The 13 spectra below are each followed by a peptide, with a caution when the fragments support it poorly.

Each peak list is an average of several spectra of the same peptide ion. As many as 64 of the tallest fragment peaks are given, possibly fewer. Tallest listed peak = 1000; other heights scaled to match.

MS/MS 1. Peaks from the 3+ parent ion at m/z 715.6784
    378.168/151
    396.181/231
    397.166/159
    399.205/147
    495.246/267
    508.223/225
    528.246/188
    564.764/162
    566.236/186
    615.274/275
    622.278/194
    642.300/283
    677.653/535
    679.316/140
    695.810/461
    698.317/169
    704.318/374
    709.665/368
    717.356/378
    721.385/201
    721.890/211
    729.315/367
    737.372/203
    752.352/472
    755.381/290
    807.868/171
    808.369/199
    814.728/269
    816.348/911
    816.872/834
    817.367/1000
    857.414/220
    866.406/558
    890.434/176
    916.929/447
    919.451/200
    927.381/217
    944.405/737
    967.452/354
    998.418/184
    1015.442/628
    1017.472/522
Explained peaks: 396.181 (b4-H2O), 397.166 (b4-NH3), 399.205 (y3), 495.246 (b5-H2O), 508.223 (y9^2+), 528.246 (y4), 564.764 (y10^2+), 615.274 (y5), 622.278 (y11^2+), 642.300 (b6), 677.653 (y18^3+), 695.810 (y12^2+), 709.665 (prec-H2O^3+), 729.315 (y6), 737.372 (b7-H2O), 752.352 (y13^2+), 755.381 (b7), 807.868 (y14-H2O^2+), 808.369 (y14-H2O^2+ iso1), 816.348 (y7), 816.872 (y14^2+), 817.367 (y14^2+ iso1), 866.406 (y15^2+), 916.929 (y16^2+), 927.381 (y8-NH3), 944.405 (y8), 967.452 (y17^2+), 998.418 (y9-NH3), 1015.442 (y9), 1017.472 (b9)
Call: NPTTVELFDIAQSNSEHSR
ID confidence: almost certain, 99%
Runners-up: none in contention
Order taken from the database: H17-R19

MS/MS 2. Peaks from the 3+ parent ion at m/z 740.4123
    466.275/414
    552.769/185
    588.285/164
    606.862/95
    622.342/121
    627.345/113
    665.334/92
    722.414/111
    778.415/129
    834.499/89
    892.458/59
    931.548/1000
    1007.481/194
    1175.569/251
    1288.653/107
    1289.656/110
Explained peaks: 466.275 (y9^2+), 552.769 (b9^2+), 588.285 (b10^2+), 606.862 (y12^2+), 622.342 (y6), 665.334 (b5), 778.415 (b6), 834.499 (y8), 892.458 (b7), 931.548 (y9), 1007.481 (b8), 1175.569 (b10), 1288.653 (b11), 1289.656 (b11 iso1)
Call: LHVEWINDPAIPIVTGFLGK
ID confidence: highly likely, 90%
Runners-up: none in contention
Order taken from the database: L1-W5, I13-V14, T15-K20

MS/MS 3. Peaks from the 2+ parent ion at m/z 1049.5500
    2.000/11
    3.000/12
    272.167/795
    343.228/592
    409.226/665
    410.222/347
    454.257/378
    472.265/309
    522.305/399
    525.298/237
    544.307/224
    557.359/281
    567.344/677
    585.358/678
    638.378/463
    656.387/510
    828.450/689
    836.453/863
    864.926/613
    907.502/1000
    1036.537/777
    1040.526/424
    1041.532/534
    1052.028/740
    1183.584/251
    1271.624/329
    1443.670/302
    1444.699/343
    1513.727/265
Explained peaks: 272.167 (b3), 409.226 (y3), 410.222 (y3 iso1), 454.257 (b5-H2O), 472.265 (b5), 522.305 (y4), 557.359 (a6), 567.344 (b6-H2O), 585.358 (b6), 638.378 (b7-H2O), 656.387 (b7), 828.450 (b9), 836.453 (y8), 907.502 (y9), 1036.537 (y10), 1040.526 (prec-H2O^2+), 1183.584 (y11), 1513.727 (y15)
Call: LGTVTLAGDSFEAGGSIIHPR
ID confidence: almost certain, 99%
Runners-up: none in contention
Order taken from the database: L1-T3, V4-T5, G8-D9, G14-I17, H19-R21

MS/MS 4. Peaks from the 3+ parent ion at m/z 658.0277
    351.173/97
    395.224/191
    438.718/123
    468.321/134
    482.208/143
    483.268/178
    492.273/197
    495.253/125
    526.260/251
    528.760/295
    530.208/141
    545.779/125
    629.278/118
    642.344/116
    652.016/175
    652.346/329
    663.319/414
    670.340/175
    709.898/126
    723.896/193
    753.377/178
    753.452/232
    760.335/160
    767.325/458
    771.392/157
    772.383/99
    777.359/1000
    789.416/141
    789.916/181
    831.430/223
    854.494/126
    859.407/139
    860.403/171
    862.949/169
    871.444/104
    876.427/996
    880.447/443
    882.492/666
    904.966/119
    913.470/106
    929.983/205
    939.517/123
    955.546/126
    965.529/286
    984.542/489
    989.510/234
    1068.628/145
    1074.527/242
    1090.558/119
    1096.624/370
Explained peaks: 351.173 (internal VNH), 395.224 (y3), 438.718 (y7^2+), 468.321 (b4), 482.208 (internal VNHM), 483.268 (b9-H2O^2+), 492.273 (b9^2+), 495.253 (y8^2+), 526.260 (y4), 530.208 (internal NHMF), 545.779 (y9^2+), 652.016 (prec-H2O^3+), 652.346 (prec-NH3^3+), 663.319 (y5), 723.896 (b13^2+), 753.452 (b7), 760.335 (y6-NH3), 777.359 (y6), 789.416 (b14^2+), 789.916 (b14^2+ iso1), 854.494 (a8), 859.407 (y7-NH3), 862.949 (b15^2+), 871.444 (y15-H2O^2+), 876.427 (y7), 880.447 (y15^2+), 882.492 (b8), 904.966 (b16-NH3^2+), 913.470 (b16^2+), 929.983 (y16^2+), 965.529 (b9-H2O), 989.510 (y8), 1068.628 (a10), 1090.558 (y9), 1096.624 (b10)
Call: LVVRPTSETIVNHMFTK
ID confidence: almost certain, 99%
Runners-up: none in contention
Order taken from the database: V3-R4, P5-S7

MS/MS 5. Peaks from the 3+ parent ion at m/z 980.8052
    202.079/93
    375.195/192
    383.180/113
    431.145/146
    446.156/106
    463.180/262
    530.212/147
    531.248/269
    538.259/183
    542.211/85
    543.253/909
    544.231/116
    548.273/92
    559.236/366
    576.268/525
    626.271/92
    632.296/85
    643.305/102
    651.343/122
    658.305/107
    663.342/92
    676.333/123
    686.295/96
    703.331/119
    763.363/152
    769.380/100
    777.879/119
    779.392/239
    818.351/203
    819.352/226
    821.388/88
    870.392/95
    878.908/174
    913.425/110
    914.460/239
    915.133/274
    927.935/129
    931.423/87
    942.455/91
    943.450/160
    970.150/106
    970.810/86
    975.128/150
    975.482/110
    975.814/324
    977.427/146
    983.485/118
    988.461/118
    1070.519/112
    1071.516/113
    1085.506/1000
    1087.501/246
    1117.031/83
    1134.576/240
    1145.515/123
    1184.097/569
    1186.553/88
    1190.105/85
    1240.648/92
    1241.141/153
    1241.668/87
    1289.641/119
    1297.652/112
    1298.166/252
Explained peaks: 375.195 (b3), 538.259 (b4), 543.253 (y11^2+), 632.296 (y6), 651.343 (b5), 686.295 (y7-NH3), 703.331 (y7), 779.392 (b7), 818.351 (y8), 913.425 (y9-H2O), 914.460 (a8), 931.423 (y9), 942.455 (b8), 975.128 (prec-NH3^3+), 988.461 (y10), 1070.519 (b9), 1071.516 (b9 iso1), 1085.506 (y11), 1117.031 (y22^2+), 1145.515 (y23^2+)
Call: NLFYLGAYQAAIN(deam)NSDVPGLDADAAAER
ID confidence: about even, 45%
Runners-up: NLFYLGAYQAAINN(deam)SDVPGLDADAAAER (less likely, 35%); NLFYLGAYQ(deam)AAINNSDVPGLDADAAAER (less likely, 5%)
The doubt is over which residue is modified.

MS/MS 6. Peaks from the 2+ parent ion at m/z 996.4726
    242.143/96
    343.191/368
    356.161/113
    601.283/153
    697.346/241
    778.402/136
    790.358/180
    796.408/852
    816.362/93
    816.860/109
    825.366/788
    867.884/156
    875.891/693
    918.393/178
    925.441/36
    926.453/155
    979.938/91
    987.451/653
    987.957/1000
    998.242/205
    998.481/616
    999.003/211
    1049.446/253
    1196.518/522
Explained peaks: 242.143 (b2), 343.191 (b3), 601.283 (internal PEQVF), 697.346 (b6), 778.402 (b7-H2O), 790.358 (y6), 796.408 (b7), 816.362 (y13-H2O^2+), 816.860 (y13-NH3^2+), 825.366 (y13^2+), 875.891 (y14^2+), 918.393 (y7), 925.441 (b8-H2O), 926.453 (b8-NH3), 987.451 (prec-H2O^2+), 987.957 (prec-NH3^2+), 1049.446 (y8), 1196.518 (y9)
Call: LQTPEQVFMQEEEDLR
ID confidence: highly likely, 90%
Runners-up: none in contention
Order taken from the database: L1-Q2, P4-Q6, E11-R16

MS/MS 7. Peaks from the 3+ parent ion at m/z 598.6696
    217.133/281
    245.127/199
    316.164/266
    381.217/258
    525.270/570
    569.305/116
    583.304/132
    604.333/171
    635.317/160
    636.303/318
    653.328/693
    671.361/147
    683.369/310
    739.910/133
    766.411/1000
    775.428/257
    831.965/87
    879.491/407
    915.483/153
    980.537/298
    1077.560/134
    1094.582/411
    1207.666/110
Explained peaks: 217.133 (a2), 245.127 (b2), 316.164 (b3), 381.217 (y3), 525.270 (y5), 569.305 (b6-H2O), 604.333 (y11^2+), 635.317 (y6-H2O), 636.303 (y6-NH3), 653.328 (y6), 683.369 (y13^2+), 739.910 (y14^2+), 766.411 (y7), 775.428 (y15^2+), 831.965 (y16^2+), 879.491 (y8), 915.483 (b9), 980.537 (y9), 1077.560 (y10-NH3), 1094.582 (y10), 1207.666 (y11)
Call: MLAISALNTLLQGSPHK
ID confidence: almost certain, 99%
Runners-up: none in contention
Order taken from the database: S5-A6, G13-S14, P15-K17

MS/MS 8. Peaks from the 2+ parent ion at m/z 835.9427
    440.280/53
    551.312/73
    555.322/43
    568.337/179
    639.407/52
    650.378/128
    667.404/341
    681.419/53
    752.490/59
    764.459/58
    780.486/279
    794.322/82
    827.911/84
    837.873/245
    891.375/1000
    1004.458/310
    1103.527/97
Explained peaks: 440.280 (b4), 551.312 (b5-NH3), 568.337 (b5), 639.407 (a6), 650.378 (b6-NH3), 667.404 (b6), 752.490 (a7), 780.486 (b7), 794.322 (y7), 891.375 (y8), 1004.458 (y9), 1103.527 (y10)
Call: LIVNQVLPPSTSDC(cam)K
ID confidence: highly likely, 90%
Runners-up: none in contention
Order taken from the database: L1-N4, P9-K15

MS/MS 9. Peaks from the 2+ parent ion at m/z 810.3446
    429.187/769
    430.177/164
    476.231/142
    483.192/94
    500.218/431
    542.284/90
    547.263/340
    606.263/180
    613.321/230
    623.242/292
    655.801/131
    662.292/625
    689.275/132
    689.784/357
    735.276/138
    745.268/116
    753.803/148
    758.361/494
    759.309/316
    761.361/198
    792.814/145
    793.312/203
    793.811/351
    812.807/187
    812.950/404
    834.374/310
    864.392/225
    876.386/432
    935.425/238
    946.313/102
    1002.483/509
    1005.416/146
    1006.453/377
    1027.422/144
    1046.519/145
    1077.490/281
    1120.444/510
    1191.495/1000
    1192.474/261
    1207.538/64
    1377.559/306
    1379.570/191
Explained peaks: 429.187 (b3), 430.177 (y8-NH3^2+), 476.231 (y4), 483.192 (b4-NH3), 500.218 (b4), 547.263 (y5), 662.292 (y6), 689.275 (y12^2+), 761.361 (y7), 876.386 (y8), 1005.416 (y9), 1120.444 (y10), 1191.495 (y11), 1377.559 (y12)
Call: NQWADEDVDADDVK
ID confidence: almost certain, 99%
Runners-up: none in contention
Order taken from the database: N1-Q2, D11-K14

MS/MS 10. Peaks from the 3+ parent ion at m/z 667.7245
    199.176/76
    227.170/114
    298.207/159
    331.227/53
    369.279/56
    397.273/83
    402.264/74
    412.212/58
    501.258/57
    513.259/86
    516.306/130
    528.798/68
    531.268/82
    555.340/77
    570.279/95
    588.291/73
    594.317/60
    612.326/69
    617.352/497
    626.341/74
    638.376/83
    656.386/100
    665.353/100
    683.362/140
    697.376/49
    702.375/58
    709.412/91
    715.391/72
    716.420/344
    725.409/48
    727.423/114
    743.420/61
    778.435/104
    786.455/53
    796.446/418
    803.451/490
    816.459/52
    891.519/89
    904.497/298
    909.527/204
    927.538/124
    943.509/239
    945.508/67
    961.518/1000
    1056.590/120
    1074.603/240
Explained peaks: 199.176 (a2), 227.170 (b2), 298.207 (b3), 331.227 (y3), 369.279 (a4), 397.273 (b4), 402.264 (y4), 516.306 (y5), 528.798 (y11-H2O^2+), 555.340 (b6), 617.352 (y6), 638.376 (b7-H2O), 656.386 (b7), 709.412 (b8-H2O), 715.391 (y15-NH3^2+), 716.420 (y7), 727.423 (b8), 796.446 (b9-H2O), 803.451 (y8), 904.497 (y9), 909.527 (b10-H2O), 927.538 (b10), 943.509 (y10-H2O), 961.518 (y10), 1056.590 (y11-H2O), 1074.603 (y11)
Call: LLAVGTTASLIGTSVTNAALK
ID confidence: almost certain, 99%
Runners-up: none in contention
Order taken from the database: G5-T6, S9-L10, A19-K21

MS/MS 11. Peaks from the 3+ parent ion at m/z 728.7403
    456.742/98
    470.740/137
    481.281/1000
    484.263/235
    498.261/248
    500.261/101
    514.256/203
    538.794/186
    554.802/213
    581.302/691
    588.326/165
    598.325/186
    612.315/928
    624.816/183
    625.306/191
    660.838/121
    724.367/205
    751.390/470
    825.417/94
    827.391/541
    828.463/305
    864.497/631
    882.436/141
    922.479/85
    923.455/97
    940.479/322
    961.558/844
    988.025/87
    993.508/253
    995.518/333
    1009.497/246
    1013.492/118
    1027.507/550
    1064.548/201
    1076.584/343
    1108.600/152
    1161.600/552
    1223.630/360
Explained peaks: 481.281 (y9^2+), 498.261 (b9^2+), 538.794 (y10^2+), 554.802 (b10^2+), 612.315 (b11^2+), 625.306 (b5), 660.838 (b12^2+), 724.367 (b6), 825.417 (b7), 864.497 (y8), 882.436 (b8), 922.479 (b17^2+), 961.558 (y9), 995.518 (b9), 1076.584 (y10), 1108.600 (b10), 1223.630 (b11)
Call: PIYNHVTGLLDPPELIAPPK
ID confidence: highly likely, 90%
Runners-up: none in contention
Order taken from the database: P1-H5, P13-A17, P18-K20

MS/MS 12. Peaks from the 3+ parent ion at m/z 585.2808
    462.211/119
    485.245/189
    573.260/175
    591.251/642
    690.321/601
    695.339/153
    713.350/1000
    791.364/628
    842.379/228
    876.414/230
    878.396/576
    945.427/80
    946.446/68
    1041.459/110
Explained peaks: 462.211 (y4), 485.245 (b4), 591.251 (y5), 690.321 (y6), 695.339 (b6-H2O), 713.350 (b6), 791.364 (y7), 876.414 (b7), 878.396 (y8), 945.427 (b8-H2O), 946.446 (b8-H2O iso1), 1041.459 (y9)
Call: LHSFVEYSTVEDAEK
ID confidence: almost certain, 99%
Runners-up: none in contention
Order taken from the database: L1-F4, V5-E6, D12-K15

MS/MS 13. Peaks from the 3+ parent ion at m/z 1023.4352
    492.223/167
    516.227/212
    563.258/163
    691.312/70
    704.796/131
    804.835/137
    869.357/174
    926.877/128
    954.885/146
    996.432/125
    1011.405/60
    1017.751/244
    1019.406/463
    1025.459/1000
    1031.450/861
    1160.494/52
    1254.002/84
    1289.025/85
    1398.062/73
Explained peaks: 492.223 (y4), 516.227 (y9^2+), 563.258 (y5), 691.312 (y6), 704.796 (b12^2+), 804.835 (b14^2+), 869.357 (b15^2+), 954.885 (b17^2+), 996.432 (b8), 1017.751 (prec-NH3^3+), 1019.406 (b18^2+), 1031.450 (y9), 1160.494 (y10), 1289.025 (b23^2+)
Call: MQVIEHEEPEDAAEENGEPDQQASEEK
ID confidence: highly likely, 90%
Runners-up: none in contention
Order taken from the database: M1-E8, P9-A12, A13-E14, N16-G17, P19-Q21, S24-K27

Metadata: The origin of the sample is Zea mays. MS/MS fragmentation: CID.